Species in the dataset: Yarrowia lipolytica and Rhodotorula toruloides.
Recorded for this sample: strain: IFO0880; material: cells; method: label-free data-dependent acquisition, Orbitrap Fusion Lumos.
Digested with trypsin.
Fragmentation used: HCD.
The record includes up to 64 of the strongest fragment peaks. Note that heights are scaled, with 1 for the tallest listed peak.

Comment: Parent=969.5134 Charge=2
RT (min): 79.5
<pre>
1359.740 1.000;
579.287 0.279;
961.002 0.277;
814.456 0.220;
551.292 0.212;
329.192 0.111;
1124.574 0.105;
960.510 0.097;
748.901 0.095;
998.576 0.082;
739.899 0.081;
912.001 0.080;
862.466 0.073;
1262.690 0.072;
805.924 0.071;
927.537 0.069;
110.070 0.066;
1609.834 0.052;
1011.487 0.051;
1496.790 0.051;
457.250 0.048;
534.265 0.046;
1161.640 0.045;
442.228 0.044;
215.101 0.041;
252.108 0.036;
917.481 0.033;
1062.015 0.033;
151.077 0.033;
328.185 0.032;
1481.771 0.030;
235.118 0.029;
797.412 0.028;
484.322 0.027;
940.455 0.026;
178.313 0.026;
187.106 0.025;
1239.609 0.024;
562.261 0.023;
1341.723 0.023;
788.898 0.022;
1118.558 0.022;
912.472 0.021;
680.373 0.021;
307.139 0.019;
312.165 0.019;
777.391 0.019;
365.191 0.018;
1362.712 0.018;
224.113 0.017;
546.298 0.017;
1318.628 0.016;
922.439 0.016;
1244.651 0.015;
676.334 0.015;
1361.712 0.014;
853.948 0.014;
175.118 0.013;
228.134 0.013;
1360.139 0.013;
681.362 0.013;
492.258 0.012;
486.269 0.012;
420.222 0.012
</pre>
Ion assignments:
ion	m/z
y1 +R	175.118
y3 +PG	329.192
y4 +Q	457.250
y7 +PFL	814.456
y8 +L	927.537
y9 +A	998.576
y10 +Y	1161.640
y11 +T	1262.690
y12 +P	1359.740
y12++	680.373
y13 +H	1496.790
y13++	748.901
y14++ +N	805.924
y15++ +L	862.466
y16++ +V	912.001
b2 +DV	215.101
b3 +L	328.185
b4 +N	442.228
b5 +H	579.287
b6 +P	676.334
b7 +T	777.391
b8 +Y	940.455
b9 +A	1011.487
b10 +L	1124.574
b13 +PFL	1481.771
b14 +Q	1609.834
b15++ +P	853.948
y3-NH3	312.165
y12-H2O	1341.723
y13-H2O++	739.899
y14-NH3++	797.412
b5-NH3	562.261
b8-H2O	922.439
a2	187.106
a5	551.292
parent-H2O++	960.510
parent-NH3++	961.002
int(NH-CO)	224.113
int(LN)	228.134
int(HP)	235.118
int(NH)	252.108
int(LNH)	365.191
int(PFLQ)	486.269
H immonium	110.070
Candidates:
* DVLNHPTYALPFLQPGR (confident, 99%)
Formula: C90H136N24O24
Calculated mass: 1937.0159 Da
Precursor error: -1.9 ppm
Intensity explained: 90%
Residues the ladder does not order: P11-L13